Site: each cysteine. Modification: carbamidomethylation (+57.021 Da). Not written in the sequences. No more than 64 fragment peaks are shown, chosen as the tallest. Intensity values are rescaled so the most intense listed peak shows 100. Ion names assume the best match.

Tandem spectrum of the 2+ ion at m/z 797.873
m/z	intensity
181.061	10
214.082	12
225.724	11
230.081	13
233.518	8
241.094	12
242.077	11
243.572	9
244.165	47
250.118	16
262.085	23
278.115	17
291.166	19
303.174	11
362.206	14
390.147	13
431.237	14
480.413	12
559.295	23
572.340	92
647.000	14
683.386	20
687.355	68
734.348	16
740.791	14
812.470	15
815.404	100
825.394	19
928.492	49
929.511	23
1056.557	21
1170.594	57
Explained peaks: 303.17 [y2 +QR], 431.24 [y3 +Q], 559.30 [y4 +Q], 687.36 [y5 +Q], 815.40 [y6 +Q], 928.49 [y7 +I], 1056.56 [y8 +Q], 1170.59 [y9 +N], 278.12 [b2 +NY], 250.12 [a2], 262.09 [internal-M[+15.9949]N], 390.15 [internal-M[+15.9949]NQ]
Sequence: NYM[+15.9949]NQIQQQQQR
Assignment confidence: 0.99
Calculated mass: 1593.7318 Da
Intensity explained: 51%
Bonds covered: 9 of 11
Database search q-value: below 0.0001
Source protein: J domain-containing protein (LMXM_34_4630, E9B6Z2)
Protein's organism: Leishmania mexicana
Neutral mass: 1593.731 Da

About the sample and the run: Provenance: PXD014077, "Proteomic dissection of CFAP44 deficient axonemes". The sample is from Leishmania mexicana MHOM/GT/2001/U1103. Recorded for this sample: strain: MHOM/GT/2001/U1103 Cas9 T7; material: flagellar skeletons (axonemes) of promastigotes; genotype: parental (Cas9 T7); extract: detergent- and salt-insoluble flagellar skeleton fraction. Proteolysis was carried out with trypsin. Fragmentation by HCD; spectra measured on Q Exactive.